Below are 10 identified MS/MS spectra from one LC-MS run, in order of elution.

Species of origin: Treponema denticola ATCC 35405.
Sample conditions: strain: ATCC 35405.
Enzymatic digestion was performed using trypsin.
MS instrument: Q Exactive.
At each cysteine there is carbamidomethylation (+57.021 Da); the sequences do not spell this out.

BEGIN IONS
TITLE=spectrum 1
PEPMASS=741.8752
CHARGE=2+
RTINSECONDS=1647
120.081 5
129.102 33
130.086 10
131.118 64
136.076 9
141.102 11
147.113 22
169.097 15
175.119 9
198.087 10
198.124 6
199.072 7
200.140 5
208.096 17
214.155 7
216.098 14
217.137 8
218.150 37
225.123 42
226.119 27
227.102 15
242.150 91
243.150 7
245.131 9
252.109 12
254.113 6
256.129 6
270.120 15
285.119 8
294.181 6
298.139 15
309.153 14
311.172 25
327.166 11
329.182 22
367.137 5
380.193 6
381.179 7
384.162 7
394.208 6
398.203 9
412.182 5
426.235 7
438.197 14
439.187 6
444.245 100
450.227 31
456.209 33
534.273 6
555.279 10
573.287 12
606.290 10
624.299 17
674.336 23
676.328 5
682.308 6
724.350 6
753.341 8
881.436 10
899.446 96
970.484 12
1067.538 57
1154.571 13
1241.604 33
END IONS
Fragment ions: y1 (147.113); y2 (218.150); y4 (444.245); y5 (573.287); y6 (674.336); y8 (899.446); y8(2+) (450.227); y9 (970.484); y10 (1067.538); y10(2+) (534.273); y11 (1154.571); y12 (1241.604); b2 (242.150); b3 (329.182); y1-H2O (129.102); y1-NH3 (130.086); y2-H2O (200.140); y4-H2O (426.235); y5-H2O (555.279); y8-H2O (881.436); y13-H2O(2+) (676.328); b2-NH3 (225.123); b3-H2O (311.172); b4-H2O (398.203); a2 (214.155); int(PA-CO) (141.102); int(PA) (169.097); int(QS-H2O) (198.087); int(PQ-CO) (198.124); int(QS) (216.098); int(PQ) (226.119); int(EP) (227.102); int(SPA) (256.129); int(PEA) (298.139); int(PQT-H2O) (309.153); int(PQT) (327.166); int(PAPQ) (394.208); int(PQTE) (456.209); int(PAPQTE) (624.299); int(PQTEPE) (682.308)
ID: IQSSPAPQTEPEAK, probability 99%
Modified residues: none | Calculated monoisotopic mass: 1481.7362 Da | Explained intensity: 78% | Bond coverage: 10 of 13 | Measured neutral mass: 1481.736 Da

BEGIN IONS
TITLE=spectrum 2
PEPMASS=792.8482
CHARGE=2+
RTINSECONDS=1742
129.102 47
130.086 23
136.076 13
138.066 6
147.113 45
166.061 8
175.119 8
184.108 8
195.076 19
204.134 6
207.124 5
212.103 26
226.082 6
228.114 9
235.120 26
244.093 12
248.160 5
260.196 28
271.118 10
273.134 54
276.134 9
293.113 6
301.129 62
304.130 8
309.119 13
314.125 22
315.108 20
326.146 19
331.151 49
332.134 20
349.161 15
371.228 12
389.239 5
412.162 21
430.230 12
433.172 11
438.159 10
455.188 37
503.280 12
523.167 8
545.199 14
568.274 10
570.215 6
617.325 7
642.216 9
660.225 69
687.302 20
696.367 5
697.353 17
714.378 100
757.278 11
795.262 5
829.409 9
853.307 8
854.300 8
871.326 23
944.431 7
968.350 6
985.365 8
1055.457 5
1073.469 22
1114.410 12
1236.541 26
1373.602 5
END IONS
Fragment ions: y1 (147.113); y2 (260.196); y3 (389.239); y4 (503.280); y5 (617.325); y6 (714.378); y7 (829.409); y8 (944.431); y9 (1073.469); y10 (1236.541); y11 (1373.602); y11(2+) (687.302); b2 (212.103); b3 (349.161); b7 (871.326); y1-H2O (129.102); y1-NH3 (130.086); y3-H2O (371.228); y6-H2O (696.367); y6-NH3 (697.353); y9-H2O (1055.457); b2-NH3 (195.076); b3-H2O (331.151); b3-NH3 (332.134); b7-H2O (853.307); b7-NH3 (854.300); a2 (184.108); int(PH-CO) (207.124); int(NE-H2O) (226.082); int(PH) (235.120); int(NE) (244.093); int(HY-CO) (273.134); int(YE) (293.113); int(HY) (301.129); int(PNN) (326.146); int(PNNE) (455.188); int(YEDD) (523.167); int(HYED) (545.199); int(PNNEL) (568.274); int(PHYEDD) (757.278); Y immonium (136.076)
ID: NPHYEDDPNNELK, probability 99%
Modified residues: none | Calculated monoisotopic mass: 1583.6852 Da | Explained intensity: 75% | Bond coverage: 11 of 12 | Measured neutral mass: 1583.682 Da

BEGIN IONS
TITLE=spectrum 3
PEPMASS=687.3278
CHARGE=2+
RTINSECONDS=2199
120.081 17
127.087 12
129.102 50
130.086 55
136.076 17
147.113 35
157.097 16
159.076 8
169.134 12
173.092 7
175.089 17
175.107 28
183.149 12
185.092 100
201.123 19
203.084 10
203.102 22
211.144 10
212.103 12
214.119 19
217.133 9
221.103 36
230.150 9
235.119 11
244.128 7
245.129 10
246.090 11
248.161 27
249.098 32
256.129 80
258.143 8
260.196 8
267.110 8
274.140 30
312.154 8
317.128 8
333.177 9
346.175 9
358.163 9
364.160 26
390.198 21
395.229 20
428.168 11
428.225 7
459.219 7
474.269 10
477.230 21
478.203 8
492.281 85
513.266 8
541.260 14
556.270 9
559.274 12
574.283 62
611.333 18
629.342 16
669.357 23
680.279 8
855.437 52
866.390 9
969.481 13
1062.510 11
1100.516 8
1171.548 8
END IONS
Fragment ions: y1 (147.113); y2 (248.161); y3 (395.229); y4 (492.281); y5 (629.342); y7 (855.437); y7(2+) (428.225); y8 (969.481); y9 (1100.516); y10 (1171.548); b2 (203.102); b3 (274.140); y1-H2O (129.102); y1-NH3 (130.086); y2-H2O (230.150); y4-H2O (474.269); y5-H2O (611.333); b2-H2O (185.092); b3-H2O (256.129); a2 (175.107); int(TA) (173.092); int(AM-CO) (175.089); int(AM) (203.084); int(NP) (212.103); int(PF-CO) (217.133); int(HP) (235.119); int(PF) (245.129); int(MN) (246.090); int(EH-H2O) (249.098); int(EH) (267.110); int(AMN) (317.128); int(PFT) (346.175); int(PEH) (364.160); int(NPEH) (478.203); F immonium (120.081)
ID: TTAMNPEHPFTK, probability 99%
Modified residues: none | Calculated monoisotopic mass: 1372.6445 Da | Explained intensity: 67% | Bond coverage: 9 of 11 | Measured neutral mass: 1372.641 Da

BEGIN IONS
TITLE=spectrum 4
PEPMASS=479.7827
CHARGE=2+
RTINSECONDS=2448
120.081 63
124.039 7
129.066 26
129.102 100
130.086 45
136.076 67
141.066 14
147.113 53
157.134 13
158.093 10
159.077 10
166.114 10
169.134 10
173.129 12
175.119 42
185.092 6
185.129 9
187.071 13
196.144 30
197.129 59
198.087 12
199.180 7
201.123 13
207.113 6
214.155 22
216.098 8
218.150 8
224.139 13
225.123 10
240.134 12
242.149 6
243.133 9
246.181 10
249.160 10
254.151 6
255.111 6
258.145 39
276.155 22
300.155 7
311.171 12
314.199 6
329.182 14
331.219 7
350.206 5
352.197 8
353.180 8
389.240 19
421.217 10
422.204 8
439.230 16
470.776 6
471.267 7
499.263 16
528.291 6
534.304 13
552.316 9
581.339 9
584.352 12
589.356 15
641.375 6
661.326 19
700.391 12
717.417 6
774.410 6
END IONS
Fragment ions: y1 (147.113); y2 (276.155); y3 (389.240); y5 (589.356); y6 (717.417); b2 (242.149); y1-H2O (129.102); y1-NH3 (130.086); y2-H2O (258.145); y6-NH3 (700.391); y6-H2O(2+) (350.206); b2-H2O (224.139); b2-NH3 (225.123); b3-H2O (352.197); b3-NH3 (353.180); b4-H2O (439.230); b5-H2O (552.316); a2 (214.155); parent-H2O(2+) (470.776); parent-NH3(2+) (471.267); int(IQS-H2O) (311.171); int(IQS) (329.182)
ID: QIQSIIEK, probability 99%
Modified residues: none | Calculated monoisotopic mass: 957.5495 Da | Explained intensity: 42% | Bond coverage: 5 of 7 | Measured neutral mass: 957.551 Da

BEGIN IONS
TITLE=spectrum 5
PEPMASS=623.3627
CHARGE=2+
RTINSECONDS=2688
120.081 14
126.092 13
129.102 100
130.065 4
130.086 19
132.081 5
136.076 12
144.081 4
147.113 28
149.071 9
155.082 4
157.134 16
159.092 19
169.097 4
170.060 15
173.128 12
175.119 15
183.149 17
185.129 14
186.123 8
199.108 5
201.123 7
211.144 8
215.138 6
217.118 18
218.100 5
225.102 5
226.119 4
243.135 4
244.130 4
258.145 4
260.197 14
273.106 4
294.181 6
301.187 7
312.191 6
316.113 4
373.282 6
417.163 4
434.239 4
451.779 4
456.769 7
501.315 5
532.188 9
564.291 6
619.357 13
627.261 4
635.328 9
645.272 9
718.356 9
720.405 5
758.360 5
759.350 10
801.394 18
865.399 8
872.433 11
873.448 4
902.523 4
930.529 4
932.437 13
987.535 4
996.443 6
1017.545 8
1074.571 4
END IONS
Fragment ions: y2 (217.118); b2 (186.123); b4 (434.239); b6 (619.357); y2-H2O (199.108); b2-NH3 (169.097); b9-H2O(2+) (456.769); F immonium (120.081)
ID: KGTFGKPLTVTP, probability 90%; KVDTGEEIILK at M+1, probability 5%
Modified residues: none | Calculated monoisotopic mass: 1244.7129 Da | Explained intensity: 11% | Bond coverage: 4 of 11 | Measured neutral mass: 1244.711 Da

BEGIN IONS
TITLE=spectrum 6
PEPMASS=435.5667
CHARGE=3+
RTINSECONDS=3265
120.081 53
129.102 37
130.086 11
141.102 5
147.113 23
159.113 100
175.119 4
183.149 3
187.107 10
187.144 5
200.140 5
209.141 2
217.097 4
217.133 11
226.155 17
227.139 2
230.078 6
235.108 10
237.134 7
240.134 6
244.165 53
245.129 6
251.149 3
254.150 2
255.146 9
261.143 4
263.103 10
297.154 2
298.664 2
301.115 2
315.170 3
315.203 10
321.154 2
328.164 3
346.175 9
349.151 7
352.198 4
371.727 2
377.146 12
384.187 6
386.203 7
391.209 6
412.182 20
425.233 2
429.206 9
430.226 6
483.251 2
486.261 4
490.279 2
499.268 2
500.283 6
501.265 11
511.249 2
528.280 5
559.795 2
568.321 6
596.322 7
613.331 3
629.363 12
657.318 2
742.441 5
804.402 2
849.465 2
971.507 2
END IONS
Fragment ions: y1 (147.113); y2 (244.165); y3 (315.203); y4 (430.226); y5 (501.265); y6 (629.363); y7 (742.441); y7(2+) (371.727); y9 (971.507); y9(2+) (486.261); y10(2+) (559.795); b2 (187.107); y1-H2O (129.102); y1-NH3 (130.086); y2-H2O (226.155); y2-NH3 (227.139); y5-H2O (483.251); a2 (159.113); int(KA) (200.140); int(DN) (230.078); int(FD-CO) (235.108); int(FD) (263.103); int(FDN) (377.146); int(KADA) (386.203); F immonium (120.081)
ID: SVFDNLKADAPK, probability 99%
Modified residues: none | Calculated monoisotopic mass: 1303.6772 Da | Explained intensity: 69% | Bond coverage: 9 of 11 | Measured neutral mass: 1303.678 Da

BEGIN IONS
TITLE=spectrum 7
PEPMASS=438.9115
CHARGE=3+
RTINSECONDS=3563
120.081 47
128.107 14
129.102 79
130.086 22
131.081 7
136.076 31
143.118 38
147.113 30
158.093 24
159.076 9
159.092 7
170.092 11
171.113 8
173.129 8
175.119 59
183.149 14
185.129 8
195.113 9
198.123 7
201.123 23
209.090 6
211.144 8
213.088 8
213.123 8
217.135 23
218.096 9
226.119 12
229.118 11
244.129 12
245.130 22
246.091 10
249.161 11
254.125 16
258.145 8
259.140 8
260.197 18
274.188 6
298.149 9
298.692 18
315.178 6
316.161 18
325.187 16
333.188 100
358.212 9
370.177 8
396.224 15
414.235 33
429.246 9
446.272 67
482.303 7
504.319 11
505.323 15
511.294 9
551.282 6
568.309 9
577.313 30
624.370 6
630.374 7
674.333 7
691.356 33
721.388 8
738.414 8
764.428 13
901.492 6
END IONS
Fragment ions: y1 (175.119); y3 (333.188); y4 (446.272); y5 (577.313); y6 (691.356); y8 (901.492); b2 (171.113); b4 (414.235); b6 (624.370); b7 (738.414); y1-NH3 (158.093); y2-NH3 (259.140); y3-H2O (315.178); y3-NH3 (316.161); y4-NH3 (429.246); y6-NH3 (674.333); b4-H2O (396.224); b7-NH3 (721.388); a2 (143.118); int(GT-CO) (131.081); int(GT) (159.076); int(PL-CO) (183.149); int(PL) (211.144); int(DP) (213.088); int(MI-CO) (217.135); int(NM-CO) (218.096); int(KD) (244.129); int(MI) (245.130); int(NM) (246.091); int(PLN) (325.187)
ID: GIKDPLNMIGTR, probability 99%
Modified residues: none | Calculated monoisotopic mass: 1313.7126 Da | Explained intensity: 55% | Bond coverage: 7 of 11 | Measured neutral mass: 1313.713 Da

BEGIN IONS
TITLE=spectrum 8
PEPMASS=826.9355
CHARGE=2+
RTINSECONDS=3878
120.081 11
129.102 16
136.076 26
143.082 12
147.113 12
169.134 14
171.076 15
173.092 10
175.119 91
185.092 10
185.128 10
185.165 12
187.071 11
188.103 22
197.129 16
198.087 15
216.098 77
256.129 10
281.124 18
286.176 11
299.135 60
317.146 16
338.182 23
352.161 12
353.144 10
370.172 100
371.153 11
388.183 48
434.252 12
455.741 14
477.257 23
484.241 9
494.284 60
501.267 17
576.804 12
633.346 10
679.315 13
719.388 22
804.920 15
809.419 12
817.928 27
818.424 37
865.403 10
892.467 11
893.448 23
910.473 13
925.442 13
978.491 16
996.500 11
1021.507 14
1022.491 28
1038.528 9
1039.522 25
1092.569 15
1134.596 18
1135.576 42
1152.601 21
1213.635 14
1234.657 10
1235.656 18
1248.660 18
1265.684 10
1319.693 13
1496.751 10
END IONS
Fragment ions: y1 (175.119); y3 (494.284); y6 (809.419); y7 (910.473); y7(2+) (455.741); y8 (1039.522); y9 (1152.601); y9(2+) (576.804); y10 (1265.684); y10(2+) (633.346); y12(2+) (719.388); b2 (216.098); b3 (317.146); b4 (388.183); b5 (501.267); y3-NH3 (477.257); y5-NH3 (679.315); y7-H2O (892.467); y7-NH3 (893.448); y8-H2O (1021.507); y8-NH3 (1022.491); y9-H2O (1134.596); y9-NH3 (1135.576); y10-NH3 (1248.660); y11-NH3 (1319.693); b2-H2O (198.087); b3-H2O (299.135); b4-H2O (370.172); b4-NH3 (371.153); b5-NH3 (484.241); a2 (188.103); parent-H2O(2+) (817.928); parent-NH3(2+) (818.424); int(TA) (173.092); int(AI) (185.128); int(TAI) (286.176); Y immonium (136.076)
ID: NTTAILETISDYRR, probability 99%
Modified residues: none | Calculated monoisotopic mass: 1651.8529 Da | Explained intensity: 74% | Bond coverage: 9 of 13 | Measured neutral mass: 1651.856 Da

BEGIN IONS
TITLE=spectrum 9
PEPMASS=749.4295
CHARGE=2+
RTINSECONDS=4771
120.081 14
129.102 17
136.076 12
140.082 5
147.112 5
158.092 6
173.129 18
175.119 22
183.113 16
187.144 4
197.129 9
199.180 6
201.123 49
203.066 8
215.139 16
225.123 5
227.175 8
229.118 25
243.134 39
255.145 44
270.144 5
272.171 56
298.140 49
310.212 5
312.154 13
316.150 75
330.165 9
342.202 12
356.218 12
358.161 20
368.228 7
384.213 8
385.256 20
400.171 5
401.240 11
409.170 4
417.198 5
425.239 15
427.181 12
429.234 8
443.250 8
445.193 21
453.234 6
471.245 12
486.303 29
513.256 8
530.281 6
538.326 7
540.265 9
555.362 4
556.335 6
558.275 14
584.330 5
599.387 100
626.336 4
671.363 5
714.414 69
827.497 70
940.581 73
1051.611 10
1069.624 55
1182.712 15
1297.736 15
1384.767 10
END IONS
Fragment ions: y1 (175.119); y2 (272.171); y3 (385.256); y4 (486.303); y5 (599.387); y6 (714.414); y7 (827.497); y8 (940.581); y9 (1069.624); y10 (1182.712); y11 (1297.736); y12 (1384.767); b2 (201.123); b3 (316.150); b4 (429.234); b5 (558.275); b6 (671.363); y1-NH3 (158.092); y2-NH3 (255.145); y3-NH3 (368.228); y9-H2O (1051.611); b2-H2O (183.113); b3-H2O (298.140); b5-H2O (540.265); a2 (173.129); a4 (401.240); a5 (530.281); int(IT-CO) (187.144); int(IT-H2O) (197.129); int(LL-CO) (199.180); int(SD) (203.066); int(IT) (215.139); int(LE-H2O) (225.123); int(LL) (227.175); int(DL) (229.118); int(LE) (243.134); int(DIT-H2O) (312.154); int(DIT) (330.165); int(LLD) (342.202); int(LEL) (356.218); int(DLE) (358.161); int(LDIT) (443.250); int(SDLE) (445.193); int(DLEL) (471.245)
ID: LSDLELLDITLPR, probability 99%
Modified residues: none | Calculated monoisotopic mass: 1496.8450 Da | Explained intensity: 88% | Bond coverage: 12 of 12 | Measured neutral mass: 1496.844 Da

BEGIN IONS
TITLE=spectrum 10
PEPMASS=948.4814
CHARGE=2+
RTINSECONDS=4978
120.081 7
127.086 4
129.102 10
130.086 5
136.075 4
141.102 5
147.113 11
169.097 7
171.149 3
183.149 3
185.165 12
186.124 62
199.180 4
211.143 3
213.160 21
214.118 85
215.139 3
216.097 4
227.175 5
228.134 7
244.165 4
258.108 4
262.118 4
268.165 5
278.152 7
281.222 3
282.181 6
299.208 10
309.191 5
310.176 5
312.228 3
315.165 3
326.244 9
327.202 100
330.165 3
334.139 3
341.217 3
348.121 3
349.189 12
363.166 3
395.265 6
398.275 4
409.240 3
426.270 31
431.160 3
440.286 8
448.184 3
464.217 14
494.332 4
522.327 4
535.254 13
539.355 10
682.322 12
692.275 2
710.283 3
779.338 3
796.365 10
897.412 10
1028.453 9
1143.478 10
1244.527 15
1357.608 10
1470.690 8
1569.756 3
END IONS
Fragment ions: y1 (147.113); y2 (278.152); y3 (349.189); y4 (464.217); y5 (535.254); y6 (682.322); y7 (796.365); y8 (897.412); y9 (1028.453); y10 (1143.478); y11 (1244.527); y12 (1357.608); y13 (1470.690); y14 (1569.756); b2 (214.118); b3 (327.202); b4 (426.270); b5 (539.355); y1-H2O (129.102); y1-NH3 (130.086); y7-NH3 (779.338); b3-H2O (309.191); b3-NH3 (310.176); b4-NH3 (409.240); b5-NH3 (522.327); a2 (186.124); a3 (299.208); a4 (398.275); int(VL-CO) (185.165); int(LL-CO) (199.180); int(VL) (213.160); int(LT) (215.139); int(TN) (216.097); int(LL) (227.175); int(ADA) (258.108); int(NF) (262.118); int(VLV) (312.228); int(LVL) (326.244); int(LTD) (330.165); int(FAD) (334.139); int(TDM) (348.121); int(TNF) (363.166); int(NFAD) (448.184); F immonium (120.081)
ID: NVLVLLTDMTNFADAMK, probability 99%
Modified residues: none | Calculated monoisotopic mass: 1894.9533 Da | Explained intensity: 87% | Bond coverage: 15 of 16 | Measured neutral mass: 1894.948 Da